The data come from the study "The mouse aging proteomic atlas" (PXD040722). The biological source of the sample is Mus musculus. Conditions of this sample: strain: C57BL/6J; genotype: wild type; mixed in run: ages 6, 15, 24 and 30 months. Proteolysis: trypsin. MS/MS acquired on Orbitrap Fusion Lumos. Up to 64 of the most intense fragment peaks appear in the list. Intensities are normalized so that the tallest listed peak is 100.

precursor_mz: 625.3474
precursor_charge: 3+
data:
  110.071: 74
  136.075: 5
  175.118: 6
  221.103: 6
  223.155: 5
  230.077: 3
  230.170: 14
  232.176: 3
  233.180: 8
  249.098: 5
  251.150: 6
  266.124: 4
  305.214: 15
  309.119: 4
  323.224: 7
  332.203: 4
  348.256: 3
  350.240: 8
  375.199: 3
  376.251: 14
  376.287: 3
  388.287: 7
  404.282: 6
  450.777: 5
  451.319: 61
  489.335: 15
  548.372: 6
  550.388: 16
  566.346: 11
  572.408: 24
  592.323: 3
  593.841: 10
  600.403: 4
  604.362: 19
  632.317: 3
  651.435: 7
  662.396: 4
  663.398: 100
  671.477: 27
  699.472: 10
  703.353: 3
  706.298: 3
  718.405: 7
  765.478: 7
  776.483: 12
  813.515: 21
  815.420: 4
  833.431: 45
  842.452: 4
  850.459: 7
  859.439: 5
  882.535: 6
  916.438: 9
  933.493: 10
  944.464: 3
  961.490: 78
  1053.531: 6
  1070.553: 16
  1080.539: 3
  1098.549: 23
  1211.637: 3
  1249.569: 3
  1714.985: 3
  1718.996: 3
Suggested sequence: [TMTpro]-ALDNDQHLPDK[TMTpro] (99%)
Elemental formula: C69[13C]14H134N18[15N]4O26
Matched intensity: 66%
From protein: E3 ubiquitin-protein ligase RNF213 (Rnf213, E9Q555)
Location: 1461-1471
Protein's organism: Mus musculus
Observed mass: 1873.020 Da
Residues whose order the peaks leave open: none
Peak assignments: H immonium (110.071); int(HL-CO) (223.155); int(DN) (230.077); int(HL) (251.150); int(QH) (266.124); whole tag (305.214); y3++ (332.203); a1 (348.256); b1 (376.251); y1 (451.319); b2 (489.335); y2 (566.346); b3 (604.362); y3 (663.398); b10-H2O++ (703.353); b4 (718.405); y4 (776.483); b5-H2O (815.420); b5 (833.431); a6 (933.493); b6-NH3 (944.464); b6 (961.490); a7 (1070.553); b7-H2O (1080.539); b7 (1098.549); b8 (1211.637)